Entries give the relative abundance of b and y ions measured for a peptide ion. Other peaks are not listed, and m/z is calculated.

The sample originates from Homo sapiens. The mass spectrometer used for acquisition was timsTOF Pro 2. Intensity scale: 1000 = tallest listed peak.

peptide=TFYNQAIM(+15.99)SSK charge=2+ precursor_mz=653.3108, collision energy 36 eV
249.123=553 = b2,
321.177=459 = y3,
412.187=953 = b3,
468.212=1000 = y4,
526.230=547 = b4,
581.296=606 = y5,
652.333=806 = y6,
654.288=600 = b5,
725.325=315 = b6,
780.392=538 = y7,
838.409=65 = b7,
894.435=435 = y8,
1057.498=479 = y9,
1204.567=371 = y10

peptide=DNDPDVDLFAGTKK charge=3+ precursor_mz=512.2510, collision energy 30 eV
376.255=639 = y3,
433.277=577 = y4,
440.250=618 = y8++,
504.314=805 = y5,
547.298=311 = y10++,
595.824=568 = y11++,
651.382=1000 = y6,
653.338=714 = y12++,
656.252=427 = b6,
764.466=315 = y7,
771.279=419 = b7,
879.493=432 = y8,
884.363=291 = b8,
978.562=274 = y9,
1093.589=149 = y10

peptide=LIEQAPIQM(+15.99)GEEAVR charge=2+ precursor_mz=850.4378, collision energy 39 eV
227.175=159 = b2,
345.224=140 = y3,
356.218=188 = b3,
474.267=145 = y4,
484.277=288 = b4,
555.314=1000 = b5,
603.310=222 = y5,
652.366=153 = b6,
660.331=218 = y6,
765.451=199 = b7,
807.367=172 = y7,
935.425=172 = y8,
1040.545=90 = b9,
1145.562=289 = y10,
1216.599=202 = y11,
1226.609=102 = b11

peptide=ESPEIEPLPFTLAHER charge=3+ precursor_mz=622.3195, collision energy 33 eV
441.220=853 = y3,
443.177=619 = b4,
485.759=914 = y8++,
512.258=330 = y4,
556.261=660 = b5,
590.827=670 = y10++,
625.342=533 = y5,
685.304=234 = b6,
726.389=685 = y6,
824.938=1000 = y14++,
873.458=939 = y7,
895.441=629 = b8,
970.510=812 = y8,
1180.647=609 = y10